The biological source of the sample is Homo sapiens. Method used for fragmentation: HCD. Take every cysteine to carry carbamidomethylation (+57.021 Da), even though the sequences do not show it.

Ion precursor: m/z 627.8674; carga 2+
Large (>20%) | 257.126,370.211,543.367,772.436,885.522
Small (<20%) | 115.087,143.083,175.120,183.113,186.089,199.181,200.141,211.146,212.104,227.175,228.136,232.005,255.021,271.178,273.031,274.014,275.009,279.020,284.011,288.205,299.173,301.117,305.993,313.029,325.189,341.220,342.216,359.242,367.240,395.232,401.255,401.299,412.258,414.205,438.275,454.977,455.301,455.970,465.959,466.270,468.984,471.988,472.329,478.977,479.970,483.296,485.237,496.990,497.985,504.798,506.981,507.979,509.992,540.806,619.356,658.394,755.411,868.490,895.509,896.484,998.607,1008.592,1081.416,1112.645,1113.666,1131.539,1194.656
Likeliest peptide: AANLLNDALAIR (prob. 99%)
Mods: none
Backbone bonds with an ion: 10 of 11
From protein: Kinesin light chain 1 (KLC1, Q07866)
Taxon: Homo sapiens
Explained peaks: 115.09 a2 | 143.08 b2 | 175.12 y1 | 186.09 int AN | 199.18 int LL-CO | 200.14 int NL-CO | 227.18 int LL | 228.14 int NL | 257.13 b3 | 271.18 y2-NH3 | 288.21 y2 | 299.17 int ANL | 301.12 int NDA | 341.22 int NLL | 342.22 y3-NH3 | 359.24 y3 | 370.21 b4 | 412.26 int ANLL | 455.30 y4-NH3 | 466.27 b5-NH3 | 472.33 y4 | 483.30 b5 | 543.37 y5 | 619.36 precursor-NH3++ | 658.39 y6 | 755.41 y7-NH3 | 772.44 y7 | 868.49 y8-NH3 | 885.52 y8 | 896.48 b9 | 998.61 y9 | 1112.65 y10